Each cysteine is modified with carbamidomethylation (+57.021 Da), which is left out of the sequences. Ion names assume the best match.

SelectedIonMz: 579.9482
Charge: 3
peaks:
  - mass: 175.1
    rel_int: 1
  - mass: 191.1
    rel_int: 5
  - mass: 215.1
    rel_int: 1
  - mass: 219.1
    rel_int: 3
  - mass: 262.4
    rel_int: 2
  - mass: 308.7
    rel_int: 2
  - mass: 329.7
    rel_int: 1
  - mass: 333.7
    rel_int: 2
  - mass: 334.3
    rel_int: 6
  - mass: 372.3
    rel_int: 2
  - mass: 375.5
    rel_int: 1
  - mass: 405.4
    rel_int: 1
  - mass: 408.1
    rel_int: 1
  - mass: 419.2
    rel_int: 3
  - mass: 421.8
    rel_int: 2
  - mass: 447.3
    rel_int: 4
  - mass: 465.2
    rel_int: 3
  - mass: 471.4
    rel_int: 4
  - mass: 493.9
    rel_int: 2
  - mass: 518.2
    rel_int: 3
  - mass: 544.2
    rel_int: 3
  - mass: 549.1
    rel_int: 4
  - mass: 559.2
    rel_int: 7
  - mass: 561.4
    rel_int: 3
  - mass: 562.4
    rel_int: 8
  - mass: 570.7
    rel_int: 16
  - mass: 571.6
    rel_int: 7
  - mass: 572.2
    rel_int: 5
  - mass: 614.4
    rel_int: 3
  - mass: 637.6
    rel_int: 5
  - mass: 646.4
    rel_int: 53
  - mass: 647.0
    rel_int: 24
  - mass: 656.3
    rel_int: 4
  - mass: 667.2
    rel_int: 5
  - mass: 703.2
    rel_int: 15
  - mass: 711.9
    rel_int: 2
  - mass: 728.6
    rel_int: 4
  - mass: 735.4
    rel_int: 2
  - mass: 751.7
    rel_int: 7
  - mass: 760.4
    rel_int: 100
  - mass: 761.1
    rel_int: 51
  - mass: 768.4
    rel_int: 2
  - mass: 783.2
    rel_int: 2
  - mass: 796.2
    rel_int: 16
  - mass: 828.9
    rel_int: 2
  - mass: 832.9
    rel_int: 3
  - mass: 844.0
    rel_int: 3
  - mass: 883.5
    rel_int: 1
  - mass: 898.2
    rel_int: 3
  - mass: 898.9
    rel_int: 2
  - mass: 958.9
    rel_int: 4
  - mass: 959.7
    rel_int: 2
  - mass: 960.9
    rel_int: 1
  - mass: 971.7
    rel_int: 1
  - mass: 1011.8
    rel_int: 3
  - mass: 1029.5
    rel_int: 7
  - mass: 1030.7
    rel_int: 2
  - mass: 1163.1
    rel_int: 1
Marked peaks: a(2) (191.1); b(2) (219.1); b(3) (334.3); a(4) (419.2); b(4) (447.3); b(5) (544.2); y(4) (549.1); y(10)^2+ (646.4); y(11)^2+ (703.2); y(12)^2+ (760.4); y(13)^2+ or b(13)^2+ (796.2)
What it could be:
* FADLPCELQDM[Oxidation]VRK (high)
Mods: oxidation on M11
Calculated mass: 1736.8226 Da
Error: +0.1 ppm
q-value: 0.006
From protein: Tight junction-associated protein 1 (TJAP1, Q5JTD0)
Measured neutral mass: 1736.823 Da

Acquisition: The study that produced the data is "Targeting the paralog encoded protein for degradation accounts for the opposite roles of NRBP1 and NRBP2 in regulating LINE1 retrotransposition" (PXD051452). The analysed material came from Homo sapiens. Recorded for this sample: strain: MCF-7; material: cells; extract: immunoprecipitate, in-gel trypsin digest. The enzyme used for digestion was trypsin. Fragments were measured at unit resolution, so match them within 0.5 m/z.